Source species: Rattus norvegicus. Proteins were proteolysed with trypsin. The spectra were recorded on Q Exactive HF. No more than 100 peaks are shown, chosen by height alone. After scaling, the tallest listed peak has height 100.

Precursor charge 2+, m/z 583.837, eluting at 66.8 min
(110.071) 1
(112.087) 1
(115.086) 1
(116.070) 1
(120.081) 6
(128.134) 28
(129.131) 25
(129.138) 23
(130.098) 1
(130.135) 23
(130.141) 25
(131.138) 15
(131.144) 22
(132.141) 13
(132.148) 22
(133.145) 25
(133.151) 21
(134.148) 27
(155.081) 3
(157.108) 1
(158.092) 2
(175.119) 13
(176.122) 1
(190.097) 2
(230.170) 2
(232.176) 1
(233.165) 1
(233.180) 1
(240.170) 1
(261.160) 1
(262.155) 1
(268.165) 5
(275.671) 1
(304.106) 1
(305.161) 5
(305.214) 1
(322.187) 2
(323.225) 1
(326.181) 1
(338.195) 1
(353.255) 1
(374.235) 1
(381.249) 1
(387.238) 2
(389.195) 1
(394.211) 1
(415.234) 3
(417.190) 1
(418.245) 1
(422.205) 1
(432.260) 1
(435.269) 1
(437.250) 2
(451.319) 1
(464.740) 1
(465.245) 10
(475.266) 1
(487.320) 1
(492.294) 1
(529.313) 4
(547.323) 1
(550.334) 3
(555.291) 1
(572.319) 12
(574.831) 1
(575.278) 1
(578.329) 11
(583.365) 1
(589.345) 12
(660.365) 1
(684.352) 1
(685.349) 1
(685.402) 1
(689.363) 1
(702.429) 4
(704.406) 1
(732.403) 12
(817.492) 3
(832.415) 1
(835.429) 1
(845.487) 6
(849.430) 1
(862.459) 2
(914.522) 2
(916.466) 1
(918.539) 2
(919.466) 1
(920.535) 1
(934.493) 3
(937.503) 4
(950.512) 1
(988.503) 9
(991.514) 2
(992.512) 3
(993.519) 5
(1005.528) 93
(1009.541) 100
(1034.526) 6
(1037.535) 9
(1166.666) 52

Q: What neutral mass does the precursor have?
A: 1165.659 Da, the result of (m/z minus 1.00728) times 2.

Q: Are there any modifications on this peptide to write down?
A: Yes. Modification list: a TMTpro tag on the N-terminus and carbamidomethylation on C1.

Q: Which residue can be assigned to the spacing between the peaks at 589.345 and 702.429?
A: The spacing of 113.084 matches leucine or isoleucine (L/I), whose residue mass is 113.084.

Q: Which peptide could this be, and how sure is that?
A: (tmtpro)-C(cam)IPGIFR, 99%

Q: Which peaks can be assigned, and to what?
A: imm R-NH3 at 112.087; imm F at 120.081; tag reporter at 128.134; tag reporter at 129.131; tag reporter at 129.138; tag reporter at 130.135; tag reporter at 130.141; tag reporter at 131.138; tag reporter at 131.144; tag reporter at 132.141; tag reporter at 132.148; tag reporter at 133.145; tag reporter at 133.151; tag reporter at 134.148; y1-H2O at 157.108; y1-NH3 at 158.092; y1 at 175.119; y1 isotope at 176.122; internal IPG at 268.165; y2-NH3 at 305.161; whole tag at 305.214; y2 at 322.187; internal IPGI at 381.249; internal PGIF at 415.234; y3-NH3 at 418.245; y3 at 435.269; a1 at 437.250; b1 at 465.245; y4-NH3 at 475.266; y4 at 492.294; a2 at 550.334; y5-NH3 at 572.319; parent-H2O++ at 574.831; b2 at 578.329; y5 at 589.345; y6-NH3 at 685.402; y6 at 702.429; a4 at 704.406; b4 at 732.403; a5 at 817.492; b5 at 845.487; parent at 1166.666

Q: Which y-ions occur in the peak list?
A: y1, y2, y3, y4, y5 and y6.